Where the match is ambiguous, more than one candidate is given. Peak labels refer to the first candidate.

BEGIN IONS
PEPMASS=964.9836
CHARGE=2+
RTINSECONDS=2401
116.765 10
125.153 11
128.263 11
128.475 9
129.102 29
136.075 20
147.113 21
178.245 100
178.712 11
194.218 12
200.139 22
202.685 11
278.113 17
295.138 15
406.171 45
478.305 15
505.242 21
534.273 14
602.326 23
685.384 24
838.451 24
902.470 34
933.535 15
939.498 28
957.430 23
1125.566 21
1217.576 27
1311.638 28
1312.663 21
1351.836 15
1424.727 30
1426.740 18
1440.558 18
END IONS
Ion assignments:
ion	m/z
b3	406.171
y12	1424.727
y1-H2O	129.102
y8	939.498
y11	1311.638
y7	838.451
y5	602.326
y1	147.113
b4	505.242
Y immonium	136.075
b2	278.113
Interpretation: YNQVIDAWTHVNNNLK
ID confidence: 0.99
Mods: none | Chemical formula: C86H129N25O26 | Calculated mass: 1927.9541 Da | Precursor error: -0.7 ppm | Explained intensity: 38% | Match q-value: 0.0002 | Protein match: DNA-directed RNA polymerase subunit beta' (rpoC, A0A2G9IHY2) | Protein positions: 695-710 | Neutral mass: 1927.953 Da | Order not shown by the fragments: Y1-N2, D6-W8, H10-V11, N12-L15

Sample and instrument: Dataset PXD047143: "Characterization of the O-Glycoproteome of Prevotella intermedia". The biological material was derived from Prevotella intermedia ATCC 25611 = DSM 20706. Experimental condition: strain: ATCC 25611. Digestion was done with trypsin. MS instrument: Orbitrap Fusion Lumos.